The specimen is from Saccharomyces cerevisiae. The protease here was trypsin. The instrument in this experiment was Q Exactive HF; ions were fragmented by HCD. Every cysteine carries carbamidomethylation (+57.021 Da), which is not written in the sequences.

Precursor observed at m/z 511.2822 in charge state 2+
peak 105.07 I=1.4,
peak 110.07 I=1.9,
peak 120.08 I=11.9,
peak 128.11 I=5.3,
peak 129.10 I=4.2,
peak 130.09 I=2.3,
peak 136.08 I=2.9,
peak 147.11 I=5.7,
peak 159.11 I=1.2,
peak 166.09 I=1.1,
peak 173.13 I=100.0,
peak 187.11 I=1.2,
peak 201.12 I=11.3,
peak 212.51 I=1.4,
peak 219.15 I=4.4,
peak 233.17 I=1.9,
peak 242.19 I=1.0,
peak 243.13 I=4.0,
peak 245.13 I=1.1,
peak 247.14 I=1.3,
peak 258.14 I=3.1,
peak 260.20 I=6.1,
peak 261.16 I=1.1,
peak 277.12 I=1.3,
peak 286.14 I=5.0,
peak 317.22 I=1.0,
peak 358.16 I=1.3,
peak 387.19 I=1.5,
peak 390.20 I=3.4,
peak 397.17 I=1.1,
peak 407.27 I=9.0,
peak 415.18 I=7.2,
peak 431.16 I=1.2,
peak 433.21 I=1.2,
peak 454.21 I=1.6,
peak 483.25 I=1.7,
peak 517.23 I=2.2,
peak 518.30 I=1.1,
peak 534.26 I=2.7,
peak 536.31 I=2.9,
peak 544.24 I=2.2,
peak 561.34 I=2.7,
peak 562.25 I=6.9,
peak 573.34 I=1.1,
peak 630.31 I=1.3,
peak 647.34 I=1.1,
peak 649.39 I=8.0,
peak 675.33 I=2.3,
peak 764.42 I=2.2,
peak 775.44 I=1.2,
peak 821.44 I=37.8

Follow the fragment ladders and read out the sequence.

With a charge of 2+, the precursor at m/z 511.2822 amounts to 1020.550 Da as a neutral molecule.

Take water plus a proton (19.018) as the start and read the y series from the C-terminus:
y1 147.11: +128.09 = K
y2 260.20: +113.09 = L/I
y3 407.27: +147.07 = F
y4 536.31: +129.04 = E
y5 649.39: +113.08 = L/I
y6 764.42: +115.03 = D
y7 821.44: +57.02 = G
Gap from the last y ion to MH+: 200.12 = perhaps L/I + S, or T + V (order unknown)

b fragments, read from the N-terminus, starting with one proton (1.007):
b2 201.12: +200.11 = perhaps L/I + S, or T + V (order unknown)
b3 258.14: +57.02 = G

These singly charged ions give only part of the sequence: [gap 200.11]GDLEFLK. L is written for L/I.

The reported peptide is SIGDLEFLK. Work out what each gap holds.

Gap 200.11 -> SI (200.116)
Its calculated mass is 1020.549 Da, and the precursor gives 1020.550.

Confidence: almost certain
Peak identities:
ion	m/z
y1+	147.11
y2+	260.20
y3+	407.27
y4+	536.31
y5+	649.39
y6+	764.42
y7+	821.44
b2+	201.12
b3+	258.14
y1-H2O+	129.10
y1-NH3+	130.09
y2-H2O+	242.19
y4-H2O+	518.30
a2+	173.13
internal-FL-CO	233.17
internal-LE	243.13
internal-FL	261.16
internal-EF	277.12
internal-IGD	286.14
internal-DLE	358.16
internal-LEF	390.20
internal-GDLE	415.18
immonium F	120.08